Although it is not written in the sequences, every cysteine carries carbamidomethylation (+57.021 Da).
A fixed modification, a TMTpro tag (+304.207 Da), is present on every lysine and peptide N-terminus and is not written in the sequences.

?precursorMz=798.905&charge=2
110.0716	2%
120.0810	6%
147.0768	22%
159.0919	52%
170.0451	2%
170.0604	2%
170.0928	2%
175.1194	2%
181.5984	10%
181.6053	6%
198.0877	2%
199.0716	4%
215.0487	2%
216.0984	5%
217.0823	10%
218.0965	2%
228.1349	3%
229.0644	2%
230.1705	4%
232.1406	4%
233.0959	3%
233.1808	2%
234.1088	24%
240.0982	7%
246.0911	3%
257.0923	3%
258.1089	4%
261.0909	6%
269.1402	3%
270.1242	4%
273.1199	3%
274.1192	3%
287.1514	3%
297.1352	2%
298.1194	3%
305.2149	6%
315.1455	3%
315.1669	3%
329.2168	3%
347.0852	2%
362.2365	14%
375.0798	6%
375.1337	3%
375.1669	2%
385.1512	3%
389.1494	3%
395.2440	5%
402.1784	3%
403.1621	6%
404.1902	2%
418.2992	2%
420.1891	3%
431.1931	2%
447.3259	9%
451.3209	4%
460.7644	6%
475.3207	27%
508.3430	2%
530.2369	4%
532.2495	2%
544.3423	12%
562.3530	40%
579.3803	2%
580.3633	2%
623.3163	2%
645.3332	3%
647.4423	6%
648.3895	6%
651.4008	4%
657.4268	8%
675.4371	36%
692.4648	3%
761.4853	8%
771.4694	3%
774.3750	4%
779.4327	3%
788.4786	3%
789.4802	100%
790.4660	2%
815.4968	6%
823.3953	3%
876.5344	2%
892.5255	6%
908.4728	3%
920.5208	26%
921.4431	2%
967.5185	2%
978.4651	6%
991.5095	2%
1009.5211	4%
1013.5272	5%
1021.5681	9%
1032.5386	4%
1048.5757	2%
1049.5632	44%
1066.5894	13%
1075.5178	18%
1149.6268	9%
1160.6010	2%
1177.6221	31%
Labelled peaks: 789.4802 b5, 159.0919 immonium W, 1049.5632 b7, 562.3530 b3, 675.4371 b4, 1177.6221 b8, 475.3207 b2, 920.5208 b6, 234.1088 y2, 147.0768 y1, 362.2365 b1, 544.3423 b3-H2O, 217.0823 y2-NH3, 447.3259 a2, 1021.5681 a7, 1149.6268 a8, 657.4268 b4-H2O, 761.4853 a5, 240.0982 int EQ-H2O, 647.4423 a4, 892.5255 a6, 261.0909 int ME, 403.1621 y3-NH3, 305.2149 cleaved tag, 216.0984 y2-H2O, 258.1089 int EQ, 1032.5386 b7-NH3, 530.2369 y4-H2O, 246.0911 int NM, 274.1192 int WS, 402.1784 y3-H2O, 375.1337 int NME, 287.1514 int QW-CO, 389.1494 int MEQ, 233.0959 int ME-CO, 771.4694 b5-H2O, 420.1891 y3, 228.1349 int LN, 315.1455 int QW, 315.1669 int SLN, 1160.6010 b8-NH3, 218.0965 int NM-CO
Plausible peptides:
  GISLNMEQWSQ (prob. 99%)
Modifications: only the fixed ones | Elemental formula: C63[13C]7H110N16[15N]2O22S | Share of listed intensity explained: 73% | Cleavages seen: 10 of 10 | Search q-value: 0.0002 | From protein: Activated RNA polymerase II transcriptional coactivator p15 (Sub1, P11031) | Specificity: one end was not made by the enzyme

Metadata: Taxon: Mus musculus. Sample conditions: multiplex: pooled TMTpro-16plex channels of mixed experimental conditions. The protease here was trypsin. Note that the data were acquired on Orbitrap Eclipse with HCD fragmentation.